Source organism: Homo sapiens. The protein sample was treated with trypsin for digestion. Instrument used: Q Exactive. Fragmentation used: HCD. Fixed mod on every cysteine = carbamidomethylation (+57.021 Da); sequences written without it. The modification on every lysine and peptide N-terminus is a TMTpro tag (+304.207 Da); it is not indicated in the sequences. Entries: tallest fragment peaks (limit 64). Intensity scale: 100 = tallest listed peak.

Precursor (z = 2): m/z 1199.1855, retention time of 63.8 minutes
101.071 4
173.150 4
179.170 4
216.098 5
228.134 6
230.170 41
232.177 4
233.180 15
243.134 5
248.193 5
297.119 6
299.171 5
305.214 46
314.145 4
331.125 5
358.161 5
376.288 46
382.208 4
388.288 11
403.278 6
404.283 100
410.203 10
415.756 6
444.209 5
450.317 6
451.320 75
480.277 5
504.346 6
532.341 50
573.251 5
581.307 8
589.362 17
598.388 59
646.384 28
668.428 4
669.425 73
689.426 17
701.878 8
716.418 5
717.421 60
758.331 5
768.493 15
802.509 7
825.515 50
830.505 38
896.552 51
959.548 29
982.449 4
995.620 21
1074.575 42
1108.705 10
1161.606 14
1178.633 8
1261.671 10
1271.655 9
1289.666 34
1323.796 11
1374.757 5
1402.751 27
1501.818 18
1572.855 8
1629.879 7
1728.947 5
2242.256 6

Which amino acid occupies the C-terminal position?
K = lysine.

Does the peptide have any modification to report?
No.

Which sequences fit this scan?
{"VQGGALEDSQLVAGVAFK": 0.99}

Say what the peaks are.
451.320 -> y1; 598.388 -> y2; 669.425 -> y3; 768.493 -> y4; 825.515 -> y5; 896.552 -> y6; 995.620 -> y7; 1108.705 -> y8; 1323.796 -> y10; 404.283 -> b1; 532.341 -> b2; 589.362 -> b3; 646.384 -> b4; 717.421 -> b5; 830.505 -> b6; 959.548 -> b7; 1074.575 -> b8; 1161.606 -> b9; 1289.666 -> b10; 1402.751 -> b11; 1501.818 -> b12; 1572.855 -> b13; 1629.879 -> b14; 1728.947 -> b15; 1271.655 -> b10-H2O; 376.288 -> a1; 504.346 -> a2; 689.426 -> a5; 802.509 -> a6; 1261.671 -> a10; 1374.757 -> a11; 216.098 -> internal-SQ; 228.134 -> internal-VAG; 243.134 -> internal-LE; 299.171 -> internal-GGAL; 314.145 -> internal-QGGA; 331.125 -> internal-DSQ; 358.161 -> internal-LED; 444.209 -> internal-DSQL; 101.071 -> Imm-Q; 305.214 -> intact tag

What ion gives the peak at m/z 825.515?
For m/z 825.515, the assignment is y5: the last 5 residues (GVAFK), charge 1+.

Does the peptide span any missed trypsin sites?
Zero.

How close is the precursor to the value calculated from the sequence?
Error +0.2 ppm vs. calculated m/z 1199.1853.